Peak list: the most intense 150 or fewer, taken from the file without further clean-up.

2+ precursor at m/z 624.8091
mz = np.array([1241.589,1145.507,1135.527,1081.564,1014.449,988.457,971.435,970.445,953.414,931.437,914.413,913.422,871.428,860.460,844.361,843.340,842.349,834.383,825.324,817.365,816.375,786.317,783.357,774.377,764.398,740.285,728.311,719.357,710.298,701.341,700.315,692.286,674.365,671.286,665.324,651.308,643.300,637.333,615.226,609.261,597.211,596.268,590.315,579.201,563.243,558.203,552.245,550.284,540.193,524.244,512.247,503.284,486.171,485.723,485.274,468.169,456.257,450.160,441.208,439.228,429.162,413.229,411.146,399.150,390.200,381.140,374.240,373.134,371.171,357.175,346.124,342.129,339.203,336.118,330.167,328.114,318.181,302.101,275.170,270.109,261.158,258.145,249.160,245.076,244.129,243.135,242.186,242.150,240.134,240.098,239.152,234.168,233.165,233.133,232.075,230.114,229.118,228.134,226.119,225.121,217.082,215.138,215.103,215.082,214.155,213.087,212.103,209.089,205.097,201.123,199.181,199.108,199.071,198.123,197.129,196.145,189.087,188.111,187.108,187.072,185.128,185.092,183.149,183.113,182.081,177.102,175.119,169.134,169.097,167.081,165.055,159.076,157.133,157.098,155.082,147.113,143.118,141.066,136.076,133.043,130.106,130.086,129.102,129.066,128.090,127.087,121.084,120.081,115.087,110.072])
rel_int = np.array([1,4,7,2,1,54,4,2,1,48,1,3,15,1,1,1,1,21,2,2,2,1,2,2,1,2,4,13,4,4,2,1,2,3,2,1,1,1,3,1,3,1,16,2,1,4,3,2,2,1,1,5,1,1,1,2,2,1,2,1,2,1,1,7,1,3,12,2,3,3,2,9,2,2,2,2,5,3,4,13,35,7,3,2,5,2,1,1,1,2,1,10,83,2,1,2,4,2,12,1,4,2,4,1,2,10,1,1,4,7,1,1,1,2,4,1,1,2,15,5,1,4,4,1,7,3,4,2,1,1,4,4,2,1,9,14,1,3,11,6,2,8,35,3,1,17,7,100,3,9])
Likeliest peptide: LFGPDESELNK
Confidence in the match: confident
Mods: none
Calculated mass: 1247.6034 Da
Precursor error: +0.2 ppm
Matched intensity: 70%
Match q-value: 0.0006
Measured neutral mass: 1247.604 Da
Annotation:
imm F: 120.081
imm F isotope: 121.084
internal-GP-CO: 127.087
internal-GP-CO isotope: 128.090
y1-H2O: 129.102
y1-NH3: 130.086
y1-H2O isotope: 130.106
y1: 147.113
internal-GP: 155.082
internal-FG-CO: 177.102
internal-PD-CO: 185.092
internal-ES-CO: 189.087
internal-ES-H2O: 199.071
internal-FG: 205.097
internal-PD: 213.087
internal-EL-CO: 215.138
internal-ES: 217.082
internal-LN: 228.134
a2: 233.165
a2 isotope: 234.168
internal-EL: 243.135
y2-NH3: 244.129
internal-DE: 245.076
b2: 261.158
internal-GPD: 270.109
b3: 318.181
internal-ESE-H2O: 328.114
internal-SEL: 330.167
internal-PDE: 342.129
internal-ESE: 346.124
internal-ELN: 357.175
y3: 374.240
internal-GPDE: 399.150
internal-PDES: 429.162
y4-H2O: 485.274
y9-H2O 2+: 485.723
y4: 503.284
b5-H2O: 512.247
internal-PDESE: 558.203
y5: 590.315
internal-PDESEL: 671.286
y6-H2O: 701.341
y6: 719.357
y7-H2O: 816.375
y7-NH3: 817.365
y7: 834.383
y8-H2O: 913.422
y8-NH3: 914.413
y8: 931.437
b9-H2O: 970.445
y9-NH3: 971.435
b9: 988.457
y10: 1135.527

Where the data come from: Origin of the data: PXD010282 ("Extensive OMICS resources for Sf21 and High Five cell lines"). Organisms in this study: Spodoptera frugiperda and Trichoplusia ni. Conditions of this sample: strain: Sf21; material: cells; extract: tryptic peptides, high pH reversed-phase prefractionated; method: MaxQuant Andromeda peak list, HCD FTMS. The peptides come from proteins digested with trypsin. Fragments with a clear isotope pattern were recalculated as singly charged ions.